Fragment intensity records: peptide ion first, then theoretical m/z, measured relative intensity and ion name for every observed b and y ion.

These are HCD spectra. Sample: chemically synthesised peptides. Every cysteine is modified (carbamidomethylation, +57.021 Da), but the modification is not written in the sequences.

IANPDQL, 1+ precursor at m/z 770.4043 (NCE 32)
185.128   130 <b2>
260.160   260 <y2>
299.171   250 <b3>
375.187   90 <y3>
472.240   1000 <y4>
511.251   80 <b5>
586.283   170 <y5>
639.310   70 <b6>

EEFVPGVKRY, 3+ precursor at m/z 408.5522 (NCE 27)
311.687   20 <y5(2+)>
360.214   1000 <y6(2+)>
409.748   120 <y7(2+)>
466.277   10 <y3>
483.282   60 <y8(2+)>
622.367   50 <y5>
719.420   110 <y6>

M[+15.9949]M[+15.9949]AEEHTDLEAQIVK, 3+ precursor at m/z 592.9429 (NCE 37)
147.113   1000 <y1>
244.166   60 <y4(2+)>
246.181   780 <y2>
295.078   340 <b2>
359.265   270 <y3>
366.115   90 <b3>
381.133   60 <b6(2+)>
400.747   20 <y7(2+)>
487.324   140 <y4>
489.171   240 <b8(2+)>
495.158   90 <b4>
545.713   150 <b9(2+)>
558.361   440 <y5>
577.314   220 <y10(2+)>
610.234   360 <b10(2+)>
624.200   130 <b5>
641.836   50 <y11(2+)>
645.753   210 <b11(2+)>
687.404   350 <y6>
706.357   100 <y12(2+)>
709.782   20 <b12(2+)>
741.875   190 <y13(2+)>
800.488   280 <y7>
915.515   340 <y8>
977.334   50 <b8>
1016.562   390 <y9>
1090.418   60 <b9>
1153.621   50 <y10>
1219.461   50 <b10>
1290.498   70 <b11>
1418.556   30 <b12>

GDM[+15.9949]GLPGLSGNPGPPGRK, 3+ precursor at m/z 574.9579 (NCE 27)
320.091   20 <b3>
354.711   20 <y7(2+)>
377.113   30 <b4>
483.759   20 <y10(2+)>
490.197   90 <b5>
554.341   20 <y5>
568.812   20 <y12(2+)>
617.339   1000 <y13(2+)>
673.881   20 <y14(2+)>
702.391   90 <y15(2+)>
708.415   60 <y7>
775.909   10 <y16(2+)>

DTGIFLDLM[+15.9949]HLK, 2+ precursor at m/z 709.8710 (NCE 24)
147.113   60 <y1>
217.082   60 <b2>
260.197   70 <y2>
274.103   280 <b3>
387.187   310 <b4>
397.256   60 <y3>
516.781   190 <y8(2+)>
534.256   160 <b5>
544.291   60 <y4>
573.323   110 <y9(2+)>
601.834   330 <y10(2+)>
647.340   80 <b6>
652.358   150 <y11(2+)>
657.375   120 <y5>
762.367   50 <b7>
772.402   340 <y6>
875.451   20 <b8>
885.486   400 <y7>
1032.555   1000 <y8>
1145.639   30 <y9>
1159.545   30 <b10>
1202.660   80 <y10>
1272.629   60 <b11>

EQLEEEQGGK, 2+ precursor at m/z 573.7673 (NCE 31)
147.113   90 <y1>
204.134   90 <y2>
258.108   400 <b2>
261.156   390 <y3>
389.214   210 <y4>
445.217   120 <y8(2+)>
500.235   230 <b4>
509.246   20 <y9(2+)>
518.257   320 <y5>
629.278   140 <b5>
647.299   900 <y6>
758.320   280 <b6>
776.342   1000 <y7>
889.426   1000 <y8>

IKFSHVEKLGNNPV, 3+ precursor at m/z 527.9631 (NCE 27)
118.086   20 <y1>
215.139   1000 <y2>
242.186   70 <b2>
307.176   20 <b5(2+)>
329.182   30 <y3>
356.711   30 <b6(2+)>
389.255   10 <b3>
421.232   20 <b7(2+)>
485.272   40 <y9(2+)>
500.246   20 <y5>
553.801   70 <y10(2+)>
570.332   10 <b10(2+)>
597.317   50 <y11(2+)>
613.346   80 <b5>
627.354   160 <b11(2+)>
670.852   490 <y12(2+)>
684.375   560 <b12(2+)>
712.414   30 <b6>
732.902   10 <b13(2+)>
734.899   300 <y13(2+)>
741.425   20 <y7>
841.457   20 <b7>
870.468   50 <y8>
969.552   30 <b8>

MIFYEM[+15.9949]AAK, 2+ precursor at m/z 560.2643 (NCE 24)
147.113   20 <y1>
245.132   410 <b2>
392.200   60 <b3>
436.222   20 <y4>
438.202   140 <y7(2+)>
494.744   30 <y8(2+)>
565.265   90 <y5>
728.328   230 <y6>
875.397   1000 <y7>
988.481   80 <y8>

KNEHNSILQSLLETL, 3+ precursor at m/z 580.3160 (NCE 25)
132.102   390 <y1>
233.150   790 <y2>
312.148   10 <b5(2+)>
355.664   40 <b6(2+)>
362.192   80 <y3>
412.206   70 <b7(2+)>
468.749   80 <b8(2+)>
475.276   20 <y4>
509.247   10 <b4>
532.778   90 <b9(2+)>
576.294   170 <b10(2+)>
632.836   450 <b11(2+)>
675.392   50 <y6>
689.378   550 <b12(2+)>
710.322   10 <b6>
753.899   1000 <b13(2+)>
804.423   400 <b14(2+)>
823.406   30 <b7>
936.490   20 <b8>
1064.548   10 <b9>

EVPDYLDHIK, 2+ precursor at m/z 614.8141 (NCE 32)
147.113   90 <y1>
229.118   110 <b2>
260.197   60 <y2>
394.719   20 <y6(2+)>
397.256   170 <y3>
500.759   1000 <y8(2+)>
512.283   110 <y4>
604.261   70 <b5>
625.367   100 <y5>
788.430   230 <y6>
903.457   220 <y7>
1000.510   300 <y8>

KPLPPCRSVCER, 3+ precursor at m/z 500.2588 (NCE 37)
175.119   140 <y1>
226.155   40 <b2>
304.162   10 <y2>
339.239   30 <b3>
464.192   20 <y3>
483.716   10 <y7(2+)>
532.242   160 <y8(2+)>
563.261   20 <y4>
580.769   960 <y9(2+)>
637.311   260 <y10(2+)>
650.293   50 <y5>
685.837   1000 <y11(2+)>
1063.477   10 <y8>
1160.530   10 <y9>

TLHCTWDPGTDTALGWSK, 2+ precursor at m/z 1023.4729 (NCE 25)
234.145   67 <y2>
352.198   400 <b3>
420.224   67 <y3>
477.246   167 <y4>
512.229   167 <b4>
590.330   100 <y5>
613.276   133 <b5>
762.414   100 <y7>
799.356   167 <b6>
813.865   33 <b15(2+)>
877.441   33 <y8>
914.383   800 <b7>
916.407   667 <y16(2+)>
972.949   33 <y17(2+)>
978.489   33 <y9>
1035.510   33 <y10>
1132.563   1000 <y11>
1247.590   200 <y12>
1433.670   100 <y13>
1534.717   133 <y14>
1569.700   67 <b14>
1626.722   33 <b15>
1694.748   167 <y15>

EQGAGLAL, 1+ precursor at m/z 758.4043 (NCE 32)
132.102   56 <y1>
203.139   722 <y2>
258.108   778 <b2>
315.130   1000 <b3>
316.223   111 <y3>
373.245   111 <y4>
386.167   444 <b4>
443.188   500 <b5>
444.282   111 <y5>
501.303   222 <y6>
556.273   778 <b6>
627.310   500 <b7>